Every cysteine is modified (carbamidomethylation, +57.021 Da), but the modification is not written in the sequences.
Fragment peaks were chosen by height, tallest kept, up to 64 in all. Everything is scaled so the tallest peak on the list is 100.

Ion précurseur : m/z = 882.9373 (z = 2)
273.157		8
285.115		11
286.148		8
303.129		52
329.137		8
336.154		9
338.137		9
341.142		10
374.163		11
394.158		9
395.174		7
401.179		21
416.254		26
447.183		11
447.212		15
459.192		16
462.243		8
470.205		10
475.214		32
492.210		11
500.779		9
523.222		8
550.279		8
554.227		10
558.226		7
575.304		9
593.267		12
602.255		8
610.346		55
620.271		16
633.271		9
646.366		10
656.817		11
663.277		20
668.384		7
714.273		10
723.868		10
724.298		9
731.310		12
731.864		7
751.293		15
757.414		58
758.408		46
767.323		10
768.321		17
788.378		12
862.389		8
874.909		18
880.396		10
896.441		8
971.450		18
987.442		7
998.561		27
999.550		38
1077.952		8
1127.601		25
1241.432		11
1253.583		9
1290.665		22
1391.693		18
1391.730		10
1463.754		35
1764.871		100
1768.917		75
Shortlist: {"SSQATYEIQFGHLQR": "very strong"}
Modifications: none | Calculated mass: 1763.8591 Da | Mass error: +0.5 ppm | Matched intensity: 44% | Source protein: Alpha-mannosidase 2C1 (MAN2C1, Q9NTJ4) | Residues: 821-835 | Organism: Homo sapiens | Order not shown by the fragments: S1-Q3, G11-H12, Q14-R15
What each peak is:
b3-H2O+	285.115
y2-NH3+	286.148
b3+	303.129
int(ATY)	336.154
b4+	374.163
y3+	416.254
b5+	475.214
y5+	610.346
b6-H2O+	620.271
b13++	731.864
y6+	757.414
b7+	767.323
b8-H2O+	862.389
b8+	880.396
y8+	998.561
y9+	1127.601
y10+	1290.665
y11+	1391.693
p+	1764.871

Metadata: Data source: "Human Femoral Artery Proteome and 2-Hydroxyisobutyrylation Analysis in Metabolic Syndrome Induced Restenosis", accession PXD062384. The biological source of the sample is Homo sapiens. The proteins underwent trypsin digestion. Mass spectrometer used: timsTOF Pro. Fragment peaks have been charge-reduced to 1+ wherever their charge could be determined.